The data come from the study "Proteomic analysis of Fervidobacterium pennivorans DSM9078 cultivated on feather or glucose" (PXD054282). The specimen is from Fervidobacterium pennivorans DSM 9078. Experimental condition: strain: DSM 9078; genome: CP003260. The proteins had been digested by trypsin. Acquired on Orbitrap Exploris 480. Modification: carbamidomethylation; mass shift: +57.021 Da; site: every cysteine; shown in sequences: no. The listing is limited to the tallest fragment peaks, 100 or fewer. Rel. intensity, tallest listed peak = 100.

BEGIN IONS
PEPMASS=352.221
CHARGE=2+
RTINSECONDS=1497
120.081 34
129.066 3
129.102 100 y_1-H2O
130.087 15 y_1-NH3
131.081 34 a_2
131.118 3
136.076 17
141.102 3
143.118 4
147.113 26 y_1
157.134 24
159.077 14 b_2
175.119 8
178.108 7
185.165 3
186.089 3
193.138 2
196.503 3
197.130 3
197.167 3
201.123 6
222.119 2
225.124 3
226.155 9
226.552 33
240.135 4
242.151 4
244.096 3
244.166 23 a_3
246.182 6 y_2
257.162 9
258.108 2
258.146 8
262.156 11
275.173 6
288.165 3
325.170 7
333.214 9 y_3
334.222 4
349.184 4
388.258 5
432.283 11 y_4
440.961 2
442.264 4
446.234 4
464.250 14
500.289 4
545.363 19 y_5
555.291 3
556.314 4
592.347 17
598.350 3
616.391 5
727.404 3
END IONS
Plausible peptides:
1. SALVSVK: 0.50
2. SAIVSVK: 0.50
Leucine and isoleucine cannot be told apart here.
Precursor neutral mass: 702.427 Da